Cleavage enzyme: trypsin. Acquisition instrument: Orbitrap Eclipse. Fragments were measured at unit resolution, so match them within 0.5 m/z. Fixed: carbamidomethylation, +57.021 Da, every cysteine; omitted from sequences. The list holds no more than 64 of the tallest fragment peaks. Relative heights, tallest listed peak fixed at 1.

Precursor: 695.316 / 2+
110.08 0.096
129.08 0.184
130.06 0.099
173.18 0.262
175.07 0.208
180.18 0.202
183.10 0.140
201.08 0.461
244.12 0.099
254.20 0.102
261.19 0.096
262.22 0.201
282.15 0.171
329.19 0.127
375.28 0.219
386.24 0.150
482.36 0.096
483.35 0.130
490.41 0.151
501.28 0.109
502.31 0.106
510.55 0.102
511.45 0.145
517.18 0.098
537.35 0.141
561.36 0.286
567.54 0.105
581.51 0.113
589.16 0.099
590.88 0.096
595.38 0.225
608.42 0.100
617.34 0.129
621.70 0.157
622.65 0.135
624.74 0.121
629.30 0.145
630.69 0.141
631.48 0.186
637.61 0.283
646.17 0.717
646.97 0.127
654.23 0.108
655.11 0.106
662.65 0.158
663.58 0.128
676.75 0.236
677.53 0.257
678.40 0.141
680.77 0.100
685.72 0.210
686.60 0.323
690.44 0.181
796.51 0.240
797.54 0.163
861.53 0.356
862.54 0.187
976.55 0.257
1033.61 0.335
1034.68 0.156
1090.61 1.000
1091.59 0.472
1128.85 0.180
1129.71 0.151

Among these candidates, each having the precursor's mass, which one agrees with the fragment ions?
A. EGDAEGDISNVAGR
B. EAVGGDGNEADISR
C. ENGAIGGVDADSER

Option B, EAVGGDGNEADISR.

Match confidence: very high
Assignments: 173.18 [a2]; 175.07 [y1]; 183.10 [b2-H2O]; 201.08 [b2]; 262.22 [y2]; 282.15 [b3-H2O]; 329.19 [a4]; 375.28 [y3]; 386.24 [a5]; 490.41 [y4]; 501.28 [a6]; 561.36 [y5]; 595.38 [y12++]; 686.60 [p-H2O++]; 690.44 [y6]; 861.53 [y8]; 862.54 [y8 M+1]; 976.55 [y9]; 1033.61 [y10]; 1034.68 [y10 M+1]; 1090.61 [y11]; 1091.59 [y11 M+1]